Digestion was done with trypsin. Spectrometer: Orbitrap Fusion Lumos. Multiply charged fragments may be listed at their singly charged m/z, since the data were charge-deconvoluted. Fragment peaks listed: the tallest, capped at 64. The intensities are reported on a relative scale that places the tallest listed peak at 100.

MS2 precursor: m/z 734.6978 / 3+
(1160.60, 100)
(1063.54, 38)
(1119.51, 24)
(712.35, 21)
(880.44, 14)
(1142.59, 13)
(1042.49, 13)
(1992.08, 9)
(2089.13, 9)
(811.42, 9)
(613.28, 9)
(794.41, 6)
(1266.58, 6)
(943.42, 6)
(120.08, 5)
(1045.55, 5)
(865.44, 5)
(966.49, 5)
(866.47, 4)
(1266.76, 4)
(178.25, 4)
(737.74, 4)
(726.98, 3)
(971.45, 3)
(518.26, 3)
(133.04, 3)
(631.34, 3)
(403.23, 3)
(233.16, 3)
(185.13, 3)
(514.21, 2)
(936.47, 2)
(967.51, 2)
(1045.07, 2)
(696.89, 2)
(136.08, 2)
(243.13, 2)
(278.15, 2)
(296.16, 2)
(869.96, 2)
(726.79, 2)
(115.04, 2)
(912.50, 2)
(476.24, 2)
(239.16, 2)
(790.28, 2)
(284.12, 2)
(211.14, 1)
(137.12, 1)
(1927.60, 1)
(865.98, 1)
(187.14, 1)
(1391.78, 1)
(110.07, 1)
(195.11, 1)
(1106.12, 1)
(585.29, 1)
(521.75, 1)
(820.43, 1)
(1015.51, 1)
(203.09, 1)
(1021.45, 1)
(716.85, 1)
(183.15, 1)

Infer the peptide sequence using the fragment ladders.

Given a precursor m/z of 734.6978 and a charge of 3+, the neutral mass equals 2201.072 Da.

Here is the y series, read from the C-terminus and starting from water plus a proton (19.018):
y1 185.13: +166.11 = R(+10.01)
y3 403.23: +218.10 = maybe A + F; order not shown
y4 518.26: +115.03 = D
y5 631.34: +113.08 = L/I
y6 794.41: +163.07 = Y
y7 865.44: +71.03 = A
y8 966.49: +101.05 = T
y9 1063.54: +97.05 = P
y10 1160.60: +97.06 = P
From the last y ion to the intact peptide (MH+): 1041.48 = an unassigned stretch

With a proton (1.007) as the starting point, the b ladder from the N-terminus reads:
b ion 613.28: +612.27 = an unassigned stretch
b ion 712.35: +99.07 = V
b ion 811.42: +99.07 = V
b ion 971.45: +160.03 = C(+57.02)
b ion 1042.49: +71.04 = A

From these steps alone: {612.27}VVC(cam)APPTAYLD{218.10}R(+10). Each L may be isoleucine.

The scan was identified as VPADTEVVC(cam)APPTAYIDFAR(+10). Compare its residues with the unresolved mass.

Gap 612.27 -> VPADTE (612.276)
Gap 218.10 -> FA (218.106)
Calculated mass 2201.070 Da; observed 2201.072 Da.

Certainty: 99%
Explained peaks: Imm-F at 120.08; Imm-C(cam) at 133.04; Imm-Y at 136.08; y1 at 185.13; internal PP at 195.11; internal PPT-H2O at 278.15; internal PAD at 284.12; internal PPT at 296.16; y3 at 403.23; internal PADTE at 514.21; y4 at 518.26; a6 at 585.29; b6 at 613.28; y5 at 631.34; b7 at 712.35; y6 at 794.41; b8 at 811.42; y7 at 865.44; y8 at 966.49; b9 at 971.45; b10 at 1042.49; y9 at 1063.54; y10-H2O at 1142.59; y10 at 1160.60